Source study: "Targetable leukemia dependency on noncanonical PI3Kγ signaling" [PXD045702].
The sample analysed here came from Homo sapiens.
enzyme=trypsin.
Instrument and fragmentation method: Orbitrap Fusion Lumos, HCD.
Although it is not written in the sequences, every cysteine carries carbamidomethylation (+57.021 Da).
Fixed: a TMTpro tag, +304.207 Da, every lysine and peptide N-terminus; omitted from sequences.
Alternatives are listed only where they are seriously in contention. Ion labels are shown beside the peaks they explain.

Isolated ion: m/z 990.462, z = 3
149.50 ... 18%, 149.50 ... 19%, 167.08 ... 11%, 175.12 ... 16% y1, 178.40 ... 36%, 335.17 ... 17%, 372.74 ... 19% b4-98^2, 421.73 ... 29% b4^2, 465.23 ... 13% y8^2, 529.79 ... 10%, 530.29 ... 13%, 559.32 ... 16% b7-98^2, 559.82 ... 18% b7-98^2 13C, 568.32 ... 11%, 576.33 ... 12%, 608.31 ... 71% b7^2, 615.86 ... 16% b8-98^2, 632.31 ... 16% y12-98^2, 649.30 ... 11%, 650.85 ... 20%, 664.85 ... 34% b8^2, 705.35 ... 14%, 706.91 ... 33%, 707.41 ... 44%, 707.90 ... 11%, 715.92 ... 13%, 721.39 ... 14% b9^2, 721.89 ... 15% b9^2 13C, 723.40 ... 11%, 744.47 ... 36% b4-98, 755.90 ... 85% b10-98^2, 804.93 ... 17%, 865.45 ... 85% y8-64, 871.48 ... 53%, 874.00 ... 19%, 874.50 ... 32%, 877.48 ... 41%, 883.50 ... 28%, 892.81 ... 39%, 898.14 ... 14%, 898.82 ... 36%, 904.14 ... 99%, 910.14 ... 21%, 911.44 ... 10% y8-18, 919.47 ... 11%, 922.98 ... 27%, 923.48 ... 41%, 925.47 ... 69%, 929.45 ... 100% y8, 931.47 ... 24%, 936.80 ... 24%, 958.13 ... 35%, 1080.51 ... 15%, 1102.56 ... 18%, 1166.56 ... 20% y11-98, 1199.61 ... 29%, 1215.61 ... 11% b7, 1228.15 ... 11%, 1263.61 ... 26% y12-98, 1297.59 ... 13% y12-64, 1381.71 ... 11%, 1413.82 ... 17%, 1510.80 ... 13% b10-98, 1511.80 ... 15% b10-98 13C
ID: LTRS(ph)PFEIIS(ph)PPAS(ph)PPEM(ox)VGQR
Probability correct: 0.85
Theoretical neutral mass: 2968.3533 Da
Intensity explained: 40%
Bonds covered: 6 of 21
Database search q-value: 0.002
Organism: Homo sapiens